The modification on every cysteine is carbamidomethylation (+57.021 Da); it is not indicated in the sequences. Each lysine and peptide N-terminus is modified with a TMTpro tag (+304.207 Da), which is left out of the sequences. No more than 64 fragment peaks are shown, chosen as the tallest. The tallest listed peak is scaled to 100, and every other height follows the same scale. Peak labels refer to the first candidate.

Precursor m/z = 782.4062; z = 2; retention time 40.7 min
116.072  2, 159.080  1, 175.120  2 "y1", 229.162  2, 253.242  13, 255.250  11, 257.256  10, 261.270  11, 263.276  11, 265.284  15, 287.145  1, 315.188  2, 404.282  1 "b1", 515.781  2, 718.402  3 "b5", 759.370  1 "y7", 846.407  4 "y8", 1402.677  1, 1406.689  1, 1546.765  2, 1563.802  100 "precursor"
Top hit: VAGADSPQSSANR
Conf.: 0.90
Alternatives: none close
PTMs: only the fixed ones
Formula: C57[13C]7H107N19[15N]2O24
Calculated monoisotopic mass: 1562.7973 Da
Precursor error: +0.3 ppm
Cleavages seen: 4 of 12
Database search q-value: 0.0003
Measured neutral mass: 1562.798 Da
Residues the ladder does not order: A2-D5, P7-N12

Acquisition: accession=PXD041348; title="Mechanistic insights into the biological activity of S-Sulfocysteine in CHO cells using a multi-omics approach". The sample was taken from Cricetulus griseus. Recorded for this sample: run type: fraction series; strain: CHO-K1 GS; material: cells; extract: tryptic peptides, high pH reversed-phase fraction; fraction: fraction 2. Cleaved with trypsin. Mass spectrometer: timsTOF Pro.